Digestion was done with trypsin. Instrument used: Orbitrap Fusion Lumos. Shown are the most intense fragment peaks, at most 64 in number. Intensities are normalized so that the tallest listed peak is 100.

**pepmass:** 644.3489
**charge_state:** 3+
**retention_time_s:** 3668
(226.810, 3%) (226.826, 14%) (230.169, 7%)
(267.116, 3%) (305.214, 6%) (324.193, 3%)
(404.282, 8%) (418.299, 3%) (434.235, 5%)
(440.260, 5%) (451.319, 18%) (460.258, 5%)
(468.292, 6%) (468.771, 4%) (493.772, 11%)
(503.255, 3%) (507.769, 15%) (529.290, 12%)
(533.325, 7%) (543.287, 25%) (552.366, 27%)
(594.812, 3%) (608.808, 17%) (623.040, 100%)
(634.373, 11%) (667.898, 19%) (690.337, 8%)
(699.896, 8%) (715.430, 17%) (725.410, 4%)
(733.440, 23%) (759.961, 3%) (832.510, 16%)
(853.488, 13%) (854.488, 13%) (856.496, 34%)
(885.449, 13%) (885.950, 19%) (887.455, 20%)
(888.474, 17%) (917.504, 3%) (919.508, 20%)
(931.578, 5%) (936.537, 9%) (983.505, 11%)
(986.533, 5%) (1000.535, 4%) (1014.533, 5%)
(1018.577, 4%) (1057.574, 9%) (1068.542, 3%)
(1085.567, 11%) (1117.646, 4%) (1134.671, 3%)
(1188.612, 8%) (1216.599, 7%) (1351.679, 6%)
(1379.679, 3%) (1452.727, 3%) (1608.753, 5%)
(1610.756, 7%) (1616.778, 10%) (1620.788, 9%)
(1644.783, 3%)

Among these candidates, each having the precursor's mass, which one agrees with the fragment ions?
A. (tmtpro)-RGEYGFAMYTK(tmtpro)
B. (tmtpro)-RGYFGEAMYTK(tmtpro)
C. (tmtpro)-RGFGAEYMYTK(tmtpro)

It is A, (tmtpro)-RGEYGFAMYTK(tmtpro). Tally of matched b and y ions: 14 for A, 12 for B and 9 for C.

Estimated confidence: 0.99
Interpreted peaks: 451.319: y1+ +K(tmtpro), 552.366: y2+ +T, 715.430: y3+ +Y, 917.504: y5+ +AM, 324.193: b3++ +(tmtpro)-RGE, 434.235: b5++ +YG, 1014.533: b6+ +F, 507.769: b6++, 1085.567: b7+ +A, 543.287: b7++, 1216.599: b8+ +M, 608.808: b8++, 1379.679: b9+ +Y, 690.337: b9++, 1068.542: b7-NH3+, 986.533: a6+, 1057.574: a7+, 1188.612: a8+, 1351.679: a9+, 305.214: cleaved tag